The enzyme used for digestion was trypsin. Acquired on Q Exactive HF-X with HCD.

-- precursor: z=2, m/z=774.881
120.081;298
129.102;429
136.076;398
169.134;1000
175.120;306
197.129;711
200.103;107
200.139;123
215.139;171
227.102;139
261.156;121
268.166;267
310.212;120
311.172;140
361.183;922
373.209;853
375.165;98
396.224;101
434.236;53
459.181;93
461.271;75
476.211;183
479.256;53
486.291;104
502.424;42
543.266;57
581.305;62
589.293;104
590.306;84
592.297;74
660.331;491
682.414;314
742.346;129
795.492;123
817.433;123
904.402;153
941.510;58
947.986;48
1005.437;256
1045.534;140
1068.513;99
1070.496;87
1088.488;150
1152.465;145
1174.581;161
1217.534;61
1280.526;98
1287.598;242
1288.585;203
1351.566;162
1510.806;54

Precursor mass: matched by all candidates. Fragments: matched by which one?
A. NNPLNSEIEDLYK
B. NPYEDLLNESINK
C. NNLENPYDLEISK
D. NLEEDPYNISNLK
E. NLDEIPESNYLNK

Candidate B. Matched b and y ions per candidate: 0 for A, 9 for B, 0 for C, 2 for D and 2 for E.

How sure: secure, 99%
Peaks accounted for:
ion	m/z
y(1)-H2O	129.102
Y immonium	136.076
y(2)	261.156
b(3)	375.165
y(4)	461.271
y(5)	590.306
y(11)-H2O 2+	660.331
y(7)	817.433
y(9)	1045.534
b(9)-H2O	1070.496
b(9)	1088.488
y(10)	1174.581
b(11)	1288.585